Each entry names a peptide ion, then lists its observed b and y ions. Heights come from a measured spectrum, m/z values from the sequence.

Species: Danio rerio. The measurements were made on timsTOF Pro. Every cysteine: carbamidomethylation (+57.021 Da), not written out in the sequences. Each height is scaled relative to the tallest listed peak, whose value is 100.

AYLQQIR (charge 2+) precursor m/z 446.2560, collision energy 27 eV
288.203 : 9.4 = y2, 348.192 : 11.0 = b3,
416.262 : 15.4 = y3, 476.250 : 5.2 = b4,
544.320 : 100.0 = y4, 604.309 : 5.5 = b5,
657.404 : 96.1 = y5, 820.468 : 17.5 = y6

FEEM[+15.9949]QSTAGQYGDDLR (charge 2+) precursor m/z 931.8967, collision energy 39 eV
277.118 : 60.0 = b2, 288.203 : 100.0 = y2,
403.230 : 28.6 = y3, 406.161 : 58.1 = b3,
518.257 : 29.5 = y4, 553.196 : 73.3 = b4,
575.278 : 65.7 = y5, 681.255 : 98.1 = b5,
738.342 : 60.9 = y6, 768.287 : 43.8 = b6,
866.400 : 62.8 = y7, 869.335 : 10.5 = b7,
923.422 : 56.2 = y8, 940.372 : 30.5 = b8,
994.459 : 46.7 = y9, 997.393 : 19.0 = b9,
1095.506 : 47.6 = y10, 1125.452 : 24.8 = b10,
1182.539 : 43.8 = y11, 1288.515 : 8.6 = b11,
1310.597 : 9.5 = y12, 1345.536 : 8.6 = b12,
1457.633 : 10.5 = y13

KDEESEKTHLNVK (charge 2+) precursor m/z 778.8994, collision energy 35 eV
360.224 : 62.3 = y3, 373.172 : 100.0 = b3,
473.308 : 81.2 = y4, 502.214 : 63.8 = b4,
589.246 : 56.5 = b5, 610.367 : 53.6 = y5,
711.415 : 30.4 = y6, 718.289 : 88.4 = b6,
839.510 : 40.6 = y7, 846.384 : 34.8 = b7,
947.432 : 56.5 = b8, 968.552 : 17.4 = y8,
1055.584 : 59.4 = y9, 1311.618 : 81.2 = b11,
1428.697 : 14.5 = y12

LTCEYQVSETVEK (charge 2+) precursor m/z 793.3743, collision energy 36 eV
375.170 : 82.5 = b3, 375.224 : 80.7 = y3,
504.212 : 57.9 = b4, 605.314 : 100.0 = y5,
667.276 : 82.5 = b5, 692.346 : 43.8 = y6,
791.415 : 89.5 = y7, 795.334 : 87.7 = b6,
894.403 : 15.8 = b7, 1082.536 : 54.4 = y9

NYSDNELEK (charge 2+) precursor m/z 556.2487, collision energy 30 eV
276.155 : 26.3 = y2, 278.114 : 26.0 = b2,
365.146 : 28.7 = b3, 389.239 : 65.2 = y3,
480.173 : 2.7 = b4, 518.282 : 19.0 = y4,
632.325 : 9.7 = y5, 723.258 : 14.8 = b6,
747.352 : 21.4 = y6, 834.384 : 100.0 = y7,
836.342 : 2.7 = b7, 965.385 : 6.9 = b8,
997.447 : 6.9 = y8

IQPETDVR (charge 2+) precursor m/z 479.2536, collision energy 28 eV
274.187 : 37.4 = y2, 490.262 : 88.4 = y4,
619.305 : 81.6 = y5, 716.357 : 100.0 = y6,
783.388 : 6.1 = b7, 844.416 : 25.2 = y7

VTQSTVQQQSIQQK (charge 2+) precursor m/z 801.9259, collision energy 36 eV
275.171 : 41.7 = y2, 329.182 : 35.0 = b3,
403.230 : 100.0 = y3, 416.214 : 81.7 = b4,
516.314 : 76.7 = y4, 517.262 : 96.7 = b5,
603.346 : 98.3 = y5, 616.330 : 36.7 = b6,
731.405 : 53.3 = y6, 744.389 : 93.3 = b7,
859.463 : 83.3 = y7, 872.447 : 51.7 = b8,
987.522 : 75.0 = y8, 1000.506 : 58.3 = b9,
1086.590 : 16.7 = y9, 1087.538 : 15.0 = b10,
1187.638 : 38.3 = y10, 1200.622 : 15.0 = b11,
1274.670 : 18.3 = y11, 1402.729 : 26.7 = y12

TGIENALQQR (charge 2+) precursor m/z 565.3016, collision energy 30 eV
272.160 : 43.9 = b3, 401.203 : 20.9 = b4,
431.236 : 38.5 = y3, 544.320 : 100.0 = y4,
615.357 : 36.3 = y5, 699.367 : 12.1 = b7,
729.400 : 36.3 = y6, 858.443 : 50.5 = y7

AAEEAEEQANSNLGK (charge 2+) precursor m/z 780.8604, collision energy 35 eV
317.218 : 100.0 = y3, 401.167 : 91.8 = b4,
472.204 : 59.2 = b5, 518.293 : 73.5 = y5,
601.246 : 44.9 = b6, 632.336 : 36.7 = y6,
703.373 : 100.0 = y7, 730.289 : 18.4 = b7,
831.432 : 38.8 = y8, 960.474 : 69.4 = y9,
1089.517 : 18.4 = y10, 1130.460 : 53.1 = b11

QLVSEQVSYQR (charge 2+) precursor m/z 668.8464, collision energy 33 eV
242.150 : 44.4 = b2, 341.218 : 74.4 = b3,
466.241 : 33.3 = y3, 553.273 : 100.0 = y4,
557.293 : 9.4 = b5, 652.341 : 35.0 = y5,
685.352 : 8.5 = b6, 780.400 : 29.9 = y6,
909.442 : 29.1 = y7, 996.474 : 47.9 = y8,
1095.543 : 34.2 = y9

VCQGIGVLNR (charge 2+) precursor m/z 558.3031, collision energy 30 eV
260.106 : 15.4 = b2, 289.162 : 13.8 = y2,
388.165 : 9.7 = b3, 402.246 : 16.6 = y3,
445.186 : 10.4 = b4, 501.314 : 10.2 = y4,
558.270 : 2.6 = b5, 558.336 : 100.0 = y5,
615.292 : 4.5 = b6, 671.420 : 15.7 = y6,
714.360 : 10.9 = b7, 728.441 : 68.2 = y7,
827.444 : 4.8 = b8, 856.500 : 45.6 = y8,
1016.531 : 9.5 = y9

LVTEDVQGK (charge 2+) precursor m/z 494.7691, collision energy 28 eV
204.134 : 37.1 = y2, 213.160 : 16.5 = b2,
314.207 : 40.6 = b3, 332.193 : 26.5 = y3,
431.261 : 45.3 = y4, 443.250 : 6.5 = b4,
546.288 : 42.9 = y5, 558.277 : 5.3 = b5,
675.331 : 64.7 = y6, 776.378 : 100.0 = y7,
875.447 : 50.0 = y8

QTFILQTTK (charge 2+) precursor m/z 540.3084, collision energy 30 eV
230.114 : 15.8 = b2, 248.160 : 32.0 = y2,
349.208 : 39.0 = y3, 477.267 : 35.1 = y4,
490.266 : 8.3 = b4, 590.351 : 100.0 = y5,
603.350 : 8.8 = b5, 703.435 : 40.4 = y6,
731.409 : 3.9 = b6, 850.503 : 30.7 = y7,
951.551 : 32.0 = y8